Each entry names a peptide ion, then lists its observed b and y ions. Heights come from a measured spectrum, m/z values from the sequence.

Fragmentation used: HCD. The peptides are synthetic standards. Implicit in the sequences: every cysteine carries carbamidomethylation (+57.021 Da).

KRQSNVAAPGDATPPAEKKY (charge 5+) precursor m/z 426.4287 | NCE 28
182.081 <60> [y1];
278.157 <30> [y7^3];
307.672 <10> [b5^2];
310.176 <40> [y2];
311.840 <20> [y8^3];
357.206 <90> [b6^2];
368.205 <110> [y6^2];
373.861 <10> [y10^3];
392.725 <270> [b7^2];
416.732 <999> [y7^2];
425.219 <140> [y12^3];
428.243 <909> [b8^2];
432.893 <20> [b13^3];
438.271 <70> [y3];
467.256 <220> [y8^2];
502.774 <60> [y9^2];
505.281 <150> [b10^2];
560.288 <70> [y10^2];
562.794 <320> [b11^2];
567.314 <20> [y4];
588.798 <120> [y11^2];
598.313 <110> [b12^2];
637.325 <30> [y12^2];
638.351 <40> [y5];
713.405 <20> [b6];
735.404 <190> [y6];
784.442 <40> [b7];
832.456 <170> [y7];
855.480 <70> [b8];
933.504 <10> [y8]

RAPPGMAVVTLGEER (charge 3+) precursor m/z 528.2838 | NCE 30
175.119 <70> [y1];
304.162 <150> [y2];
305.660 <80> [b6^2];
341.179 <300> [b7^2];
352.682 <20> [y6^2];
390.713 <190> [b8^2];
433.204 <50> [y3];
440.247 <60> [b9^2];
479.272 <230> [b5];
490.226 <779> [y4];
490.771 <90> [b10^2];
603.310 <380> [y5];
610.313 <450> [b6];
681.350 <999> [b7];
704.357 <919> [y6];
780.419 <579> [b8];
803.426 <599> [y7];
879.487 <80> [b9];
902.494 <120> [y8];
973.531 <40> [y9];
980.535 <40> [b10]

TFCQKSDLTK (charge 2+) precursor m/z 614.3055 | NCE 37
147.113 <869> [y1];
248.160 <599> [y2];
249.123 <410> [b2];
361.245 <290> [y3];
409.154 <180> [b3];
476.271 <160> [y4];
490.247 <629> [y8^2];
563.304 <629> [y5];
563.782 <210> [y9^2];
691.398 <589> [y6];
819.457 <280> [y7];
867.367 <220> [b7];
979.488 <999> [y8]

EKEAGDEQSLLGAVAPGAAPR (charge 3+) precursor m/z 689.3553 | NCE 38
175.119 <80> [y1];
258.145 <40> [b2];
272.172 <100> [y2];
284.664 <300> [y6^2];
320.182 <20> [y7^2];
343.209 <50> [y3];
387.187 <30> [b3];
414.246 <50> [y4];
458.225 <30> [b4];
471.267 <270> [y5];
487.707 <20> [b9^2];
515.246 <20> [b5];
568.320 <999> [y6];
630.273 <50> [b6];
639.357 <420> [y7];
738.426 <210> [y8];
759.316 <30> [b7];
809.463 <80> [y9];
866.484 <400> [y10];
887.374 <30> [b8];
974.406 <30> [b9];
979.568 <100> [y11];
1087.490 <40> [b10];
1200.574 <10> [b11];
1328.633 <10> [b13]

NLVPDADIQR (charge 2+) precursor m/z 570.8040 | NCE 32
175.119 <30> [y1];
228.134 <420> [b2];
327.203 <320> [b3];
407.706 <160> [y7^2];
416.262 <100> [y3];
457.241 <20> [y8^2];
531.289 <10> [y4];
602.326 <190> [y5];
717.353 <50> [y6];
814.405 <999> [y7];
913.474 <100> [y8]

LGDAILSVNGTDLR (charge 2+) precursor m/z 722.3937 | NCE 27
171.113 <30> [b2];
175.119 <30> [y1];
286.140 <200> [b3];
288.203 <200> [y2];
357.177 <539> [b4];
403.230 <20> [y3];
470.261 <350> [b5];
504.278 <20> [y4];
561.299 <100> [y5];
583.345 <100> [b6];
670.377 <20> [b7];
675.342 <310> [y6];
774.410 <230> [y7];
861.442 <849> [y8];
974.527 <999> [y9];
1087.611 <190> [y10];
1158.648 <30> [y11];
1273.675 <10> [y12];
1330.696 <20> [y13]

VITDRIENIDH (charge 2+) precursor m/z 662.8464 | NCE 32
156.077 <889> [y1];
213.160 <80> [b2];
271.104 <400> [y2];
314.207 <10> [b3];
384.188 <30> [y3];
448.733 <70> [y7^2];
498.231 <50> [y4];
556.770 <40> [y9^2];
585.336 <70> [b5];
613.312 <90> [y10^2];
627.273 <30> [y5];
698.420 <30> [b6];
740.357 <20> [y6];
827.462 <140> [b7];
896.458 <30> [y7];
941.505 <250> [b8];
1011.485 <20> [y8];
1054.589 <200> [b9];
1112.533 <230> [y9];
1169.616 <999> [b10];
1225.617 <20> [y10]

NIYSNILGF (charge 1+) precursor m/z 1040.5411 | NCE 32
228.134 <999> [b2];
336.192 <120> [y3];
391.198 <659> [b3];
478.230 <649> [b4];
592.273 <310> [b5];
705.357 <759> [b6]

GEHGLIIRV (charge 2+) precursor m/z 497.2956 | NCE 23
118.086 <10> [y1];
187.071 <20> [b2];
274.187 <50> [y2];
324.130 <240> [b3];
381.152 <80> [b4];
387.271 <60> [y3];
404.264 <999> [y7^2];
438.756 <120> [b8^2];
468.785 <50> [y8^2];
494.236 <100> [b5];
500.355 <150> [y4];
607.320 <60> [b6];
613.440 <90> [y5];
670.461 <480> [y6];
720.404 <30> [b7];
807.520 <60> [y7]

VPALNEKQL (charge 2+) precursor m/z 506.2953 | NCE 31
132.102 <140> [y1];
197.128 <140> [b2];
260.160 <70> [y2];
268.166 <70> [b3];
381.250 <20> [b4];
388.255 <40> [y3];
440.748 <40> [b8^2];
456.761 <999> [y8^2];
495.293 <20> [b5];
517.298 <40> [y4];
624.335 <40> [b6];
631.341 <120> [y5];
744.425 <100> [y6];
752.430 <120> [b7];
815.462 <200> [y7];
912.515 <170> [y8]

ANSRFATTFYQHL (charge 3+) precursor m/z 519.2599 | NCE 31
132.102 <579> [y1];
186.087 <140> [b2];
269.161 <999> [y2];
280.645 <90> [y4^2];
354.179 <170> [y5^2];
397.219 <180> [y3];
404.703 <70> [y6^2];
560.283 <759> [y4];
576.289 <140> [b5];
647.326 <290> [b6];
685.846 <260> [y11^2];
707.351 <629> [y5];
742.868 <160> [y12^2];
748.374 <310> [b7];
808.399 <350> [y6];
849.421 <240> [b8];
996.490 <70> [b9]

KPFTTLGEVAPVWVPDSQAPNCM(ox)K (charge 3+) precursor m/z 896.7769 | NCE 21
474.271 <10> [b4];
522.790 <20> [b10^2];
571.316 <60> [b11^2];
582.245 <759> [y10^2];
620.850 <80> [b12^2];
631.779 <120> [y11^2];
665.275 <170> [y5];
688.403 <10> [b6];
713.890 <370> [b13^2];
724.818 <50> [y12^2];
736.312 <80> [y6];
745.424 <10> [b7];
763.424 <380> [b14^2];
822.879 <110> [y14^2];
858.398 <20> [y15^2];
864.370 <20> [y7];
874.467 <30> [b8];
912.980 <10> [b17^2];
951.402 <30> [y8];
973.535 <40> [b9];
977.009 <20> [b18^2];
1012.528 <100> [b19^2];
1044.572 <150> [b10];
1066.429 <30> [y9];
1163.482 <999> [y10];
1240.694 <140> [b12];
1262.550 <70> [y11];
1426.773 <70> [b13];
1448.630 <30> [y12];
1525.841 <220> [b14]